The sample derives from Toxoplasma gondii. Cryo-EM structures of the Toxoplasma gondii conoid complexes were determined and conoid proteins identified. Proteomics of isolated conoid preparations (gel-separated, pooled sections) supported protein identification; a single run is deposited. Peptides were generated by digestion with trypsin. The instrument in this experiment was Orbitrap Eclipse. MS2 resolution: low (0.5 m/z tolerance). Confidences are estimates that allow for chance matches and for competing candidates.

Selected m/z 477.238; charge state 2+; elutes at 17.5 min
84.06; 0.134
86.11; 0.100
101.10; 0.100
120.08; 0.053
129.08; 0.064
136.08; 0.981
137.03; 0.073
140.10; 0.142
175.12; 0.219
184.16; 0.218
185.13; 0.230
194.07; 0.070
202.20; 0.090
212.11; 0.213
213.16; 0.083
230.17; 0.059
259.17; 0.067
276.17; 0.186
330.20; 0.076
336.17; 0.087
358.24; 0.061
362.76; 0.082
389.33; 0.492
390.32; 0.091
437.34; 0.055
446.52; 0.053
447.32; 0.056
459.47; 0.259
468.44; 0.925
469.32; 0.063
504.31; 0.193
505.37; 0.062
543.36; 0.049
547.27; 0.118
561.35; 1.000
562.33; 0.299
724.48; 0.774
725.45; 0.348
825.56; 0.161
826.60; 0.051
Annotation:
| m/z | ion |
|---|---|
| 175.12 | y1 +R |
| 276.17 | y2 +T |
| 389.33 | y3 +I |
| 504.31 | y4 +D |
| 561.35 | y5 +G |
| 724.48 | y6 +Y |
| 362.76 | y6++ |
| 825.56 | y7 +T |
| 230.17 | b2 +QT |
| 259.17 | y2-NH3 |
| 543.36 | y5-H2O |
| 212.11 | b2-H2O |
| 547.27 | b5-H2O |
| 101.10 | a1 |
| 202.20 | a2 |
| 468.44 | precursor-H2O++ |
| 86.11 | imm L/I |
| 136.08 | imm Y |
| 390.32 | y3 M+1 |
| 505.37 | y4 M+1 |
| 562.33 | y5 M+1 |
| 725.45 | y6 M+1 |
| 826.60 | y7 M+1 |
Interpretation: QTYGDITR
Conf.: confident
Modified residues: none
Chemical formula: C40H64N12O15
Matched intensity: 79%
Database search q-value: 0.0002
From protein: RER1 protein, putative (TGME49_291300, A0A125YZA5)
Residues: 176-183
Order taken from the database: none